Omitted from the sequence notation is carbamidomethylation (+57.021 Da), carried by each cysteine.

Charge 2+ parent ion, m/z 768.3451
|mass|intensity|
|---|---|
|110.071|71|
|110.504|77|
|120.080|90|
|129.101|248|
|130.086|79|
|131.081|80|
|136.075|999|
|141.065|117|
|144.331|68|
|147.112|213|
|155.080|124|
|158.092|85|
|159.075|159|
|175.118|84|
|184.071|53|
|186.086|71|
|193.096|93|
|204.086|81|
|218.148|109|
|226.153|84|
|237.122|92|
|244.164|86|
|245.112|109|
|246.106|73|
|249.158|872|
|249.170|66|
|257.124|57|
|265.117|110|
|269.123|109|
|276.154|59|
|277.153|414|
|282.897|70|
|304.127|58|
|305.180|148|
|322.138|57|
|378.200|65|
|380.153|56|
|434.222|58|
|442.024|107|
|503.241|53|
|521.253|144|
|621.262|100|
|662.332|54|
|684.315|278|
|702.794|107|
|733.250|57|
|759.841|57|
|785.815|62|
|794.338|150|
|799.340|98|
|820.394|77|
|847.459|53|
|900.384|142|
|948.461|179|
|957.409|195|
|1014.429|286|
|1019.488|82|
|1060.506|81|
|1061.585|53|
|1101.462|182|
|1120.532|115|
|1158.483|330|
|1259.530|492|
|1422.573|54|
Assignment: IYTGSGGTDYSESAK, probability 0.99
Precursor error: -2.0 ppm; Share of listed intensity explained: 70%; Observed mass: 1534.676 Da; Residues the ladder does not order: I1-Y2
What each peak is: y_1 at 147.112; y_2 at 218.148; y_3 at 305.180; y_4 at 434.222; y_5 at 521.253; y_6 at 684.315; y_7 at 799.340; y_8 at 900.384; y_9 at 957.409; y_10 at 1014.429; y_11 at 1101.462; y_12 at 1158.483; y_13 at 1259.530; b_2 at 277.153; b_3 at 378.200; y_1-H2O at 129.101; y_1-NH3 at 130.086; y_5-H2O at 503.241; y_13-H2O++ at 621.262; y_14-H2O++ at 702.794; a_2 at 249.158; int. TG-CO at 131.081; int. TG-H2O at 141.065; int. TG at 159.075; int. YT-CO at 237.122; int. TGS at 246.106; int. YT at 265.117; int. YTG-H2O at 304.127; int. YTG at 322.138; immonium Y at 136.075

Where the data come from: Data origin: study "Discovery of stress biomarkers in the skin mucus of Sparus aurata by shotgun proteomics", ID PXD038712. Biological source: Sparus aurata. The sample: material: skin mucus; treatment: hypoxia. Protease used: trypsin. Acquired on Q Exactive.